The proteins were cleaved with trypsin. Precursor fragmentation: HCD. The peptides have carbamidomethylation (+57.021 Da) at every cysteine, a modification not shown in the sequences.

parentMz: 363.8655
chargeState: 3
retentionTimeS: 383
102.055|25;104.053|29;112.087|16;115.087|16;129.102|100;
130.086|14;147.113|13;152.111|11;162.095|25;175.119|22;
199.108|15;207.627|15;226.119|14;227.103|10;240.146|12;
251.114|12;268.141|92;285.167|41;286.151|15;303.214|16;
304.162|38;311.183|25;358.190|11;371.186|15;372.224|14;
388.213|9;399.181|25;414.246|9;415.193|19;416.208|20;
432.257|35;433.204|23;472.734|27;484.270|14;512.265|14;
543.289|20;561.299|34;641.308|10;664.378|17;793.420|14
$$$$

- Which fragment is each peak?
  147.113 y1, 303.214 y2, 152.111 y2 2+, 432.257 y3, 561.299 y4, 285.167 b2, 416.208 b3, 129.102 y1-H2O, 130.086 y1-NH3, 414.246 y3-H2O, 207.627 y3-H2O 2+, 543.289 y4-H2O, 268.141 b2-NH3, 399.181 b3-NH3, 512.265 b4-NH3, 641.308 b5-NH3, 388.213 a3, 358.190 precursor-NH3 3+, 286.151 int(ER), 415.193 int(EER), 102.055 imm(E), 104.053 imm(M), 112.087 imm(R-NH3)

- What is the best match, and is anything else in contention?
  QRMLEERK
Estimated confidence: 0.99
Not ruled out: n/a

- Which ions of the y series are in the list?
  y1, y2, y3 and y4.